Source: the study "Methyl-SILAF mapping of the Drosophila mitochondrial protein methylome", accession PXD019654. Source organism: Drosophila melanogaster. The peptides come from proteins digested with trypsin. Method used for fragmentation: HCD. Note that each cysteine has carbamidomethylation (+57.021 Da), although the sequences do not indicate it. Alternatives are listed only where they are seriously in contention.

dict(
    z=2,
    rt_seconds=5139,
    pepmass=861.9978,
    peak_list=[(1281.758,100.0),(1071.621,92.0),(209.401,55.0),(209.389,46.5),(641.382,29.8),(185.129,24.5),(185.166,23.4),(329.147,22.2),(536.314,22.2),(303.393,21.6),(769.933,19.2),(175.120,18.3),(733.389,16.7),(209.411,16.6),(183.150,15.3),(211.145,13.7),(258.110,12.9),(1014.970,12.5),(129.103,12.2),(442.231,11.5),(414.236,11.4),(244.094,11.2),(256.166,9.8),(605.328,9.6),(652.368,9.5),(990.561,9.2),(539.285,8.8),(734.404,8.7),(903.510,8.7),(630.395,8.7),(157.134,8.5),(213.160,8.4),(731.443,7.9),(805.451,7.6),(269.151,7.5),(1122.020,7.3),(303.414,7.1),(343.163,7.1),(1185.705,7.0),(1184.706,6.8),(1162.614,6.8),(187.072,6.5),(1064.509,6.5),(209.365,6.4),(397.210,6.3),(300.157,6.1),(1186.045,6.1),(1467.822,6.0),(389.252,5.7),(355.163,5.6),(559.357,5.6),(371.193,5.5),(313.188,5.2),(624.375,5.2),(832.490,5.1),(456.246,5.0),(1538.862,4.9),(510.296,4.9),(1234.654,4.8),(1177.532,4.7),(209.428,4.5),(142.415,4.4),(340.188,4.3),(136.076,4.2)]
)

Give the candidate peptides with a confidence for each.
IAAGEPLPLKQSEITR
Certainty: 99%

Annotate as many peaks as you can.
157.134 (a2); 175.120 (y1); 183.150 (int(PL-CO)); 185.129 (b2); 187.072 (int(GE)); 211.145 (int(PL)); 256.166 (b3); 258.110 (int(AGE)); 313.188 (b4); 329.147 (int(AAGE)); 340.188 (int(EPL)); 355.163 (int(AGEP)); 389.252 (y3); 397.210 (int(GEPL)); 414.236 (a5); 442.231 (b5); 536.314 (y9 2+); 539.285 (b6); 605.328 (y5); 624.375 (a7); 641.382 (y11 2+); 652.368 (b7); 733.389 (y6); 769.933 (y14 2+); 805.451 (y15 2+); 1071.621 (y9); 1184.706 (y10); 1185.705 (y10 13C); 1281.758 (y11); 1467.822 (y13); 1538.862 (y14)

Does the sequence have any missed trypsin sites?
No cut occurred after K10, so the count is 1.